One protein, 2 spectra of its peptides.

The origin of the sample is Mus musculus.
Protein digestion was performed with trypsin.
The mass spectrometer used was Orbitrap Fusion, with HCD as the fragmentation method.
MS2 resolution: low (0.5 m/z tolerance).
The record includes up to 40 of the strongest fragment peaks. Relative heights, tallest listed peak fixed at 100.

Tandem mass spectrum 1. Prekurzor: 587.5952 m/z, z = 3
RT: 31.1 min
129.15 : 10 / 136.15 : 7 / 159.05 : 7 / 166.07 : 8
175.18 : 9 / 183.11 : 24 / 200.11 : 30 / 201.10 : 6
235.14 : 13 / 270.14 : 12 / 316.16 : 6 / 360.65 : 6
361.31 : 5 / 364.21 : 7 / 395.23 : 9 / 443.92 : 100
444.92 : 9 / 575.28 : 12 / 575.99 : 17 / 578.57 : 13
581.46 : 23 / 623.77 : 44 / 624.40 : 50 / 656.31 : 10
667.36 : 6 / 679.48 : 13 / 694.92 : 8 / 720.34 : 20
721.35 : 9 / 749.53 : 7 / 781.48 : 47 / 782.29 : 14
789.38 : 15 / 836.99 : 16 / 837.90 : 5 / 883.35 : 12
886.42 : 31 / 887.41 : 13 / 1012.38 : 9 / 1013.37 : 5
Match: AQWEPHEYPATM[Oxidation]ER
ID confidence: 99%
Identified fragments: 136.15 = imm Y, 159.05 = imm W, 175.18 = y(1), 183.11 = b(2)-NH3, 200.11 = b(2), 360.65 = y(6)^2, 575.28 = y(9)^2, 623.77 = y(10)^2, 679.48 = y(11)-H2O^2, 720.34 = y(6), 721.35 = y(6) 13C, 749.53 = b(6), 781.48 = y(12)^2, 883.35 = y(7), 1012.38 = y(8), 1013.37 = y(8) 13C

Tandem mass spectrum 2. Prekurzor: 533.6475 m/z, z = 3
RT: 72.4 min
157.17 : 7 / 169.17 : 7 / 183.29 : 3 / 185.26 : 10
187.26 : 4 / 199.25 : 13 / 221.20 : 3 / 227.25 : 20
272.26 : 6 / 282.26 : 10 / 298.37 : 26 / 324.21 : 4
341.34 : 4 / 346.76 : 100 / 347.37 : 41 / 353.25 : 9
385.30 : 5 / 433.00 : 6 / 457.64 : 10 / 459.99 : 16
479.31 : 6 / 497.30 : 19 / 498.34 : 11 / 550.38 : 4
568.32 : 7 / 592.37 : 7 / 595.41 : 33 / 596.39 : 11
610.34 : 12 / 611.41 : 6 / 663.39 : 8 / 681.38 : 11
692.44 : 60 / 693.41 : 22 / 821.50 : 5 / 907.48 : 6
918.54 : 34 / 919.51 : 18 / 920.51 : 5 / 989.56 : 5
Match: LAGSPALAPEPPLIPR
ID confidence: 99%
Identified fragments: 185.26 = b(2), 272.26 = y(2), 298.37 = y(5)^2, 341.34 = b(8)^2, 346.76 = y(6)^2, 385.30 = y(3), 459.99 = y(8)^2, 479.31 = b(6)-H2O, 497.30 = b(6), 498.34 = y(4), 592.37 = b(7)-H2O, 595.41 = y(5), 596.39 = y(5) 13C, 610.34 = b(7), 663.39 = b(8)-H2O, 681.38 = b(8), 692.44 = y(6), 693.41 = y(6) 13C, 821.50 = y(7), 907.48 = b(10), 918.54 = y(8), 919.51 = y(8) 13C, 989.56 = y(9)

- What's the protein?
  WD repeat-containing protein 81 (Wdr81, Q5ND34).